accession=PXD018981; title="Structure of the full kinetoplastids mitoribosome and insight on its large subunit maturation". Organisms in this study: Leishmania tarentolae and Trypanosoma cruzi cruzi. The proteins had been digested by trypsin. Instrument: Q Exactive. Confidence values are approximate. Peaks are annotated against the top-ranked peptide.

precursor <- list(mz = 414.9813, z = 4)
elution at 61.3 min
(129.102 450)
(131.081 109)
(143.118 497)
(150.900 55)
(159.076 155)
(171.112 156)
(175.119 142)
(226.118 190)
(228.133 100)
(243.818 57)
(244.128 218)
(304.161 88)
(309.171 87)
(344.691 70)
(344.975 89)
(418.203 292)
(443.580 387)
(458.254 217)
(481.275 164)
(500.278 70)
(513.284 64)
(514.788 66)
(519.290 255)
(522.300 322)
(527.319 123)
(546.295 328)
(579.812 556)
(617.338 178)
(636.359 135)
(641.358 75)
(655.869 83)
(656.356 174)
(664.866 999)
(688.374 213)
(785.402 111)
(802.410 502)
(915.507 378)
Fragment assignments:
175.119 y1 +R
304.161 y2 +E
688.374 y6
344.691 y6^2
802.410 y7 +N
915.507 y8 +L
458.254 y8^2
514.788 y9^2 +I
641.358 y11^2 +RP
Top candidate: FLDRPILNLAAEER
Confidence: 0.75
Other possibilities: another sequence or form, 0.25
Observed mass: 1655.896 Da